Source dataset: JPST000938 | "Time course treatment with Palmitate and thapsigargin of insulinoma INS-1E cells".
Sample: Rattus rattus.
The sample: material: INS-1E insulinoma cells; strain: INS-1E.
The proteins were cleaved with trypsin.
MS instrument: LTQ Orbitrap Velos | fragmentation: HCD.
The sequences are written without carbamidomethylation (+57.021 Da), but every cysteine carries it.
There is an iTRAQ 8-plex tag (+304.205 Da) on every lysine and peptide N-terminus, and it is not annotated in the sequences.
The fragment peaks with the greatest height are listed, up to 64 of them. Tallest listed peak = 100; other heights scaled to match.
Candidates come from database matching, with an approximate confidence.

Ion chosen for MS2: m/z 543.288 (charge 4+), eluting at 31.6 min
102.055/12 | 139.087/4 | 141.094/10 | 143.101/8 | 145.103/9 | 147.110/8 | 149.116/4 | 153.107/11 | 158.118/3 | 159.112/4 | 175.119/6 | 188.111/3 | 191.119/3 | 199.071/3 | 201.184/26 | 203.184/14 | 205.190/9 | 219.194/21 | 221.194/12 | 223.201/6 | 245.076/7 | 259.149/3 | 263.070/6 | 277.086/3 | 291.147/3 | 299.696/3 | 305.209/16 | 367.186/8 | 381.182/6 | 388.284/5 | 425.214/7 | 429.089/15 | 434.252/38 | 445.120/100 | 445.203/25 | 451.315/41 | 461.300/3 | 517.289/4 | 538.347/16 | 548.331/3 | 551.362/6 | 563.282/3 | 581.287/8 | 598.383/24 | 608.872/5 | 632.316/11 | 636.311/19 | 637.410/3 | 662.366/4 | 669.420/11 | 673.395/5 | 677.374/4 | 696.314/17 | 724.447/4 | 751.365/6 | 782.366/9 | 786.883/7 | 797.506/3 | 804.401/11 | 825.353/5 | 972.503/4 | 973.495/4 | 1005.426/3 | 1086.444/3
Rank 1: EM[Oxidation]DEEDKAFK
How sure: 90%
Modifications: oxidation on M2
Elemental formula: C73[13C]21H152N21[15N]3O31S
Calculated mass: 2169.1392 Da
Explained intensity: 35%
Backbone bonds with an ion: 9 of 9
Order not fixed by the main ion series: none
Fragment annotation:
102.055/12 <imm E> | 139.087/4 <?> | 141.094/10 <?> | 143.101/8 <?> | 145.103/9 <?> | 147.110/8 <?> | 149.116/4 <?> | 153.107/11 <?> | 158.118/3 <?> | 159.112/4 <?> | 175.119/6 <?> | 188.111/3 <?> | 191.119/3 <?> | 199.071/3 <?> | 201.184/26 <?> | 203.184/14 <?> | 205.190/9 <?> | 219.194/21 <?> | 221.194/12 <?> | 223.201/6 <?> | 245.076/7 <?> | 259.149/3 <?> | 263.070/6 <?> | 277.086/3 <?> | 291.147/3 <?> | 299.696/3 <y2^2> | 305.209/16 <cleaved tag> | 367.186/8 <?> | 381.182/6 <?> | 388.284/5 <?> | 425.214/7 <?> | 429.089/15 <?> | 434.252/38 <b1> | 445.120/100 <?> | 445.203/25 <?> | 451.315/41 <y1> | 461.300/3 <?> | 517.289/4 <b2-64> | 538.347/16 <?> | 548.331/3 <?> | 551.362/6 <y4^2> | 563.282/3 <b2-18> | 581.287/8 <b2> | 598.383/24 <y2> | 608.872/5 <y5^2> | 632.316/11 <b3-64> | 636.311/19 <?> | 637.410/3 <?> | 662.366/4 <?> | 669.420/11 <y3> | 673.395/5 <y6^2> | 677.374/4 <int. EDK> | 696.314/17 <b3> | 724.447/4 <?> | 751.365/6 <b7^2> | 782.366/9 <?> | 786.883/7 <b8^2> | 797.506/3 <?> | 804.401/11 <?> | 825.353/5 <b4> | 972.503/4 <?> | 973.495/4 <?> | 1005.426/3 <b6-64> | 1086.444/3 <?>